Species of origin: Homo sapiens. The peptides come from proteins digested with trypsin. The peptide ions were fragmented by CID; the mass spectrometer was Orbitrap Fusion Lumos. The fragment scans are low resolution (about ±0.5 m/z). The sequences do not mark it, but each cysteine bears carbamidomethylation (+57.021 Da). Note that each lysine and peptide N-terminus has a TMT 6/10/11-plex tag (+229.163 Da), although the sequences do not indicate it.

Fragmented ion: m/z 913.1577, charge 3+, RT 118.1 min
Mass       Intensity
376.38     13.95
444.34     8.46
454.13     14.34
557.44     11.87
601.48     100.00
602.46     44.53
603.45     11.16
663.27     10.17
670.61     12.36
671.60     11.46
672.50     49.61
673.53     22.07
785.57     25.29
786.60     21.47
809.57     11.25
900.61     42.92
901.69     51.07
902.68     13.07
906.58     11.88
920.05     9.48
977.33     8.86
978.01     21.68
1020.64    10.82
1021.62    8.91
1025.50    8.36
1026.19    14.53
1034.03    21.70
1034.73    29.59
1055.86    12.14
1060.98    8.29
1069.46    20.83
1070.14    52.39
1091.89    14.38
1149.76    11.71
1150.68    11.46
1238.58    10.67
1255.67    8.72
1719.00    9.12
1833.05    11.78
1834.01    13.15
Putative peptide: TLIIDDPSGNSFVENPHAPQK
Estimated probability: 99%
Modifications: only the fixed ones | Molecular formula: C116[13C]8H195N29[15N]2O38 | Monoisotopic mass: 2736.4488 Da | Precursor error: +0.9 ppm | Share of listed intensity explained: 58% | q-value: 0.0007 | Organism: Homo sapiens | Residues the ladder does not order: T1-L2, P7-N10, S11-V13, P19-Q20
Fragment ions: 376.38 -> y_1, 444.34 -> b_2, 454.13 -> y_6^2+, 557.44 -> b_3, 601.48 -> y_3, 602.46 -> y_3 13C, 670.61 -> b_4, 672.50 -> y_4, 673.53 -> y_4 13C, 785.57 -> b_5, 809.57 -> y_5, 900.61 -> b_6, 906.58 -> y_6, 977.33 -> y_16^2+, 1020.64 -> y_7, 1021.62 -> y_7 13C, 1034.73 -> y_17^2+, 1069.46 -> b_18^2+, 1149.76 -> y_8, 1255.67 -> b_10